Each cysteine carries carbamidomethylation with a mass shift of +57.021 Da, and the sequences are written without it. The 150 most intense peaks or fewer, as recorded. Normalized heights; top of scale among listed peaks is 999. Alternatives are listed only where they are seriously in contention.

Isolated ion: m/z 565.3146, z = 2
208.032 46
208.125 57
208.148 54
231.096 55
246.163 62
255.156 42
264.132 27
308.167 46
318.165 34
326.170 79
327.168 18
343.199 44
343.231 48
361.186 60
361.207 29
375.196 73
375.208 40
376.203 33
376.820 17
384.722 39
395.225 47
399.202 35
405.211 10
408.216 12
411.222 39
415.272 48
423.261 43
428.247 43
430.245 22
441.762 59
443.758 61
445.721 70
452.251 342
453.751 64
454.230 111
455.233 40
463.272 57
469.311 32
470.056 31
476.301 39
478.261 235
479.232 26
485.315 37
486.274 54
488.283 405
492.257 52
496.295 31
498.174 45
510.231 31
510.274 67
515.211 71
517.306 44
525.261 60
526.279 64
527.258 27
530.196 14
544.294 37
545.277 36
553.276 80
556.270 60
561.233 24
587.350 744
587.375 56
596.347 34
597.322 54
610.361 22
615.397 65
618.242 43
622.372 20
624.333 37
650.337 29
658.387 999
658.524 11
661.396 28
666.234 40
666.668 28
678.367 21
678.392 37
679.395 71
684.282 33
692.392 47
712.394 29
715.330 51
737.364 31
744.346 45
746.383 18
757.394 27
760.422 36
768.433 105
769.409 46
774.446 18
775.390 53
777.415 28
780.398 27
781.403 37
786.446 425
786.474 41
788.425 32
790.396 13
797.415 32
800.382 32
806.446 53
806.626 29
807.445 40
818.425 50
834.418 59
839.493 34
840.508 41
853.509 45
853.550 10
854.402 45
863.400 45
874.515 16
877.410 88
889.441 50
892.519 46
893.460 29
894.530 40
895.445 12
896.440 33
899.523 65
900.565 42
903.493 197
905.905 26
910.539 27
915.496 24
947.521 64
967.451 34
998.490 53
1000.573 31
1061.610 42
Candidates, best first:
- ETLQAVIEAR (prob. 0.99)
Modifications: none; Formula: C48H84N14O17; Theoretical neutral mass: 1128.6139 Da; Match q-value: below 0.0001; Taxon: Brucella abortus; Neutral mass: 1128.615 Da; Residues whose order the peaks leave open: E8-R10
Peak labels: 375.196: y3, 488.283: y4, 587.350: y5, 658.387: y6, 786.446: y7, 899.523: y8, 1000.573: y9, 231.096: b2, 768.433: y7-H2O, 769.409: y7-NH3, 384.722: y7-H2O(2+), 441.762: y8-NH3(2+), 326.170: b3-H2O, 454.230: b4-H2O, 525.261: b5-H2O, 624.333: b6-H2O, 343.199: int(TLQ), 376.203: y3+i, 455.233: b4-H2O+i

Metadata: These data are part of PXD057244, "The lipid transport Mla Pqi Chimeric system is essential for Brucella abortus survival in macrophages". This sample is of Brucella abortus origin. Sample conditions: material: cell lysate; extract: Strep-tag affinity pull-down of MpcA (MagStrep XT beads). The peptides result from digestion with trypsin. The spectra were recorded on timsTOF Pro.